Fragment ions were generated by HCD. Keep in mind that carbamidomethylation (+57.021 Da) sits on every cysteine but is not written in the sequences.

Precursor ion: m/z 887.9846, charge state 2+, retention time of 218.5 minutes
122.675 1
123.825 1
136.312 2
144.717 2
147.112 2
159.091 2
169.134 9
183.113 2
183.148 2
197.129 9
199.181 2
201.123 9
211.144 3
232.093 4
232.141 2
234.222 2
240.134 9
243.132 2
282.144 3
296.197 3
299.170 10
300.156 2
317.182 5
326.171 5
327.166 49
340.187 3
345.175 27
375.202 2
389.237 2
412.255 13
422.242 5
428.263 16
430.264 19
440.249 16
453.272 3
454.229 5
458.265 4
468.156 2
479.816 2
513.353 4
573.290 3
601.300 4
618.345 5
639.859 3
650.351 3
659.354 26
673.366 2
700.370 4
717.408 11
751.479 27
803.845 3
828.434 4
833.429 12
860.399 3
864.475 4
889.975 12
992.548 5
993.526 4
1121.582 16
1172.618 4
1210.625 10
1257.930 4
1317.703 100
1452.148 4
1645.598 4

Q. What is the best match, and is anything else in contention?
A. {"LSGSIPVEQFVQTLEK": "high, 99%"}

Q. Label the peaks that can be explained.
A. 147.112 y1, 169.134 PV-28 internal, 183.113 b2-18, 183.148 IP-28 internal, 197.129 PV internal, 201.123 b2, 211.144 IP internal, 232.093 SGS internal, 240.134 b3-18, 243.132 LE internal, 317.182 a4, 326.171 PVE internal, 327.166 b4-18, 345.175 b4, 375.202 QFV internal, 389.237 y3, 430.264 a5, 440.249 b5-18, 454.229 PVEQ internal, 458.265 b5, 601.300 PVEQF internal, 618.345 y5, 650.351 y11-18^2+, 659.354 y11^2+, 700.370 PVEQFV internal, 717.408 y6, 864.475 y7, 992.548 y8, 1121.582 y9, 1317.703 y11

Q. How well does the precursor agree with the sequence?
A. m/z (calc) = 887.9829; error = +1.9 ppm.

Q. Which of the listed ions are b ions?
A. b2, b4 and b5.